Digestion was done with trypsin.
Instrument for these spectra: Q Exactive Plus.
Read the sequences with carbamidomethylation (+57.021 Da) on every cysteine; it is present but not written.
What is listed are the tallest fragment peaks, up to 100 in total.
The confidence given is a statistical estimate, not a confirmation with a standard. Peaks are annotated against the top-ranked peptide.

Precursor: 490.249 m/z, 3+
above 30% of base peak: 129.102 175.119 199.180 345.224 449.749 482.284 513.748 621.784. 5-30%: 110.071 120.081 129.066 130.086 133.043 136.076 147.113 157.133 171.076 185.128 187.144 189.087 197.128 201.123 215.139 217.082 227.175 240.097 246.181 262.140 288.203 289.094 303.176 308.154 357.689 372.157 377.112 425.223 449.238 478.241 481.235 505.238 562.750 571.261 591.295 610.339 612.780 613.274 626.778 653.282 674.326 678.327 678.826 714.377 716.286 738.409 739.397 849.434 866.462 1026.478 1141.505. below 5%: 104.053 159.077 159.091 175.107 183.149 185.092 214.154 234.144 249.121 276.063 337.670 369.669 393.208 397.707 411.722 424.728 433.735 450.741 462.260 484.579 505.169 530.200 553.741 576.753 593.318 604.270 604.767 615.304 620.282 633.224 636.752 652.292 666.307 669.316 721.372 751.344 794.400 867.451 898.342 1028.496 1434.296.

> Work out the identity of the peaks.
y1 = 175.119; y2 = 288.203; y3 = 345.224; y4 = 482.284; y5 = 610.339; y6 = 738.409; y7 = 866.462; y7++ = 433.735; y8 = 1026.478; y8++ = 513.748; y9 = 1141.505; y9++ = 571.261; y10++ = 621.784; y11++ = 678.327; b2 = 227.175; y5-NH3 = 593.318; y6-NH3 = 721.372; y7-NH3 = 849.434; y7-NH3++ = 425.223; y8-NH3++ = 505.238; y10-H2O++ = 612.780; y10-NH3++ = 613.274; y11-H2O++ = 669.316; a2 = 199.180; prec-NH3+++ = 484.579; IT-CO internal = 187.144; TD-CO internal = 189.087; IT-H2O internal = 197.128; IT internal = 215.139; TD internal = 217.082; DC internal = 276.063; CQ internal = 289.094; TDC internal = 377.112; TDCQ internal = 505.169; Imm-H = 110.071; Imm-C(cam) = 133.043; y11++ isotope = 678.826

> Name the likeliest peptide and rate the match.
IITDCQQQHGLR [near certain, 99%]